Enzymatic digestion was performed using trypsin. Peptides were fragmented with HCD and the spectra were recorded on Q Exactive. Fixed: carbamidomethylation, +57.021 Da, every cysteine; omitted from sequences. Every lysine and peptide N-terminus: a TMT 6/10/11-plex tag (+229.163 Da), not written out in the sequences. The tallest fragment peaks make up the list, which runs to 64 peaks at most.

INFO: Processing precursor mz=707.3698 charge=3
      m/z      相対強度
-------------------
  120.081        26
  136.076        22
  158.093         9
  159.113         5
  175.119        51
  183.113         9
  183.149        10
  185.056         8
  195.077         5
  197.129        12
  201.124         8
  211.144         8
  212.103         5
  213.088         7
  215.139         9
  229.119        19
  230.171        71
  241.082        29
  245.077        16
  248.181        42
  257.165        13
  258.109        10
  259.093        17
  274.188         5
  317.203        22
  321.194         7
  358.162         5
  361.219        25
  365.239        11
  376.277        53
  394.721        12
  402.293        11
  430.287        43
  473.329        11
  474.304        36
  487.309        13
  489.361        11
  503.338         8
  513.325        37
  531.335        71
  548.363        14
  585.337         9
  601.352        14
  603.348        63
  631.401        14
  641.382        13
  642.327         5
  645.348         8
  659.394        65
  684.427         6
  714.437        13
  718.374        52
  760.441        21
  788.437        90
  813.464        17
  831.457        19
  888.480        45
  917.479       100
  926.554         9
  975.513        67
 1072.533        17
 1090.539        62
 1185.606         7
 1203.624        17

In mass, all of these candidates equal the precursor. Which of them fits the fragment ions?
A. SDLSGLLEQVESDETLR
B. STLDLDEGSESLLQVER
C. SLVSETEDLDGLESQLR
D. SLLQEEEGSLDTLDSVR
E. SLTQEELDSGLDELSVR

E (SLTQEELDSGLDELSVR). The number of matched b and y ions is 2 for A, 3 for B, 7 for C, 5 for D and 17 for E.

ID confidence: 99%
Fragment matches:
- 158.09: y1-NH3
- 175.12: y1
- 183.11: internal LS-H2O
- 197.13: internal LT-H2O
- 201.12: internal LS
- 215.14: internal LT
- 229.12: internal LD
- 230.17: tag ion
- 241.08: internal EE-H2O
- 245.08: internal DE
- 257.17: y2-NH3
- 258.11: internal QE
- 259.09: internal EE
- 274.19: y2
- 317.20: b1
- 358.16: internal ELD
- 361.22: y3
- 402.29: a2
- 430.29: b2
- 474.30: y4
- 503.34: a3
- 513.33: b3-H2O
- 531.34: b3
- 585.34: y5-H2O
- 603.35: y5
- 631.40: a4
- 641.38: b4-H2O
- 659.39: b4
- 718.37: y6
- 760.44: a5
- 788.44: b5
- 831.46: y7
- 888.48: y8
- 917.48: b6
- 975.51: y9
- 1072.53: y10-H2O
- 1090.54: y10
- 1185.61: y11-H2O
- 1203.62: y11